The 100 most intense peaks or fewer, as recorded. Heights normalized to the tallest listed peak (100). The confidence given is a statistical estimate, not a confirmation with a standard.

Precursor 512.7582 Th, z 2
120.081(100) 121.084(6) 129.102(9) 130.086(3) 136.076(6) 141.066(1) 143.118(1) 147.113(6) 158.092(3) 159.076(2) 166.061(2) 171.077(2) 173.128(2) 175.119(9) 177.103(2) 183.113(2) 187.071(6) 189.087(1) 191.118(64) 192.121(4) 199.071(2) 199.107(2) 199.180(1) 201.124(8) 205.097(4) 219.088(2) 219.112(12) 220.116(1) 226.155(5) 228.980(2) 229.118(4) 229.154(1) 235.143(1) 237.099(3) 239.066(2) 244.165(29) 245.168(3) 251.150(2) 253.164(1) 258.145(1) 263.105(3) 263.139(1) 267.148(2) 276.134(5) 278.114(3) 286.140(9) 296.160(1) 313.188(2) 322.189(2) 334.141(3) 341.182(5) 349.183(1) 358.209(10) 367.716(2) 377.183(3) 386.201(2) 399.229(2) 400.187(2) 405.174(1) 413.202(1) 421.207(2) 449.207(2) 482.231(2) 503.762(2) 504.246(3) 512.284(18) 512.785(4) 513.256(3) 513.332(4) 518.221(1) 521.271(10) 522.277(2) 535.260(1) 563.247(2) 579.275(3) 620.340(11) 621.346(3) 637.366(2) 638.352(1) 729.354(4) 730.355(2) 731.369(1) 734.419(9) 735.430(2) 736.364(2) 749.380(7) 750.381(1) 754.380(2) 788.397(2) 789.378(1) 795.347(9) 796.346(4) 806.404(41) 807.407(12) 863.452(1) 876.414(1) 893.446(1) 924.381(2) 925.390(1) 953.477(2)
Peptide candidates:
1. AFGEVYNPK (99%)
Mods: none; Chemical formula: C48H69N11O14; Calculated mass: 1023.5025 Da; Mass error: -0.7 ppm; Intensity explained: 74%; Cleavages seen: 8 of 8; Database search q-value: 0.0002; Neutral mass: 1023.502 Da; Residues the ladder does not order: none
Annotated peaks: 147.113 is y1 | 244.165 is y2 | 358.209 is y3 | 521.271 is y4 | 620.340 is y5 | 749.380 is y6 | 806.404 is y7 | 953.477 is y8 | 219.112 is b2 | 276.134 is b3 | 405.174 is b4 | 504.246 is b5 | 129.102 is y1-18 | 130.086 is y1-17 | 226.155 is y2-18 | 341.182 is y3-17 | 731.369 is y6-18 | 788.397 is y7-18 | 789.378 is y7-17 | 191.118 is a2 | 377.183 is a4 | 159.076 is int. GE-28 | 177.103 is int. FG-28 | 187.071 is int. GE | 201.124 is int. EV-28 | 205.097 is int. FG | 229.118 is int. EV | 235.143 is int. VY-28 | 263.139 is int. VY | 278.114 is int. YN | 286.140 is int. GEV | 334.141 is int. FGE | 449.207 is int. GEVY | 120.081 is F immonium | 136.076 is Y immonium | 121.084 is F immonium+i | 192.121 is a2+i | 220.116 is b2+i | 245.168 is y2+i | 522.277 is y4+i | 621.346 is y5+i | 750.381 is y6+i | 807.407 is y7+i

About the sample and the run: Experimental condition: organism: Metallosphaera javensis and Candidatus Micrarchaeota ARM-1; material: whole cells; treatment: co-culture with symbiont ARM-1. The protease here was trypsin. Spectra from Orbitrap Exploris 480, fragmentation method HCD.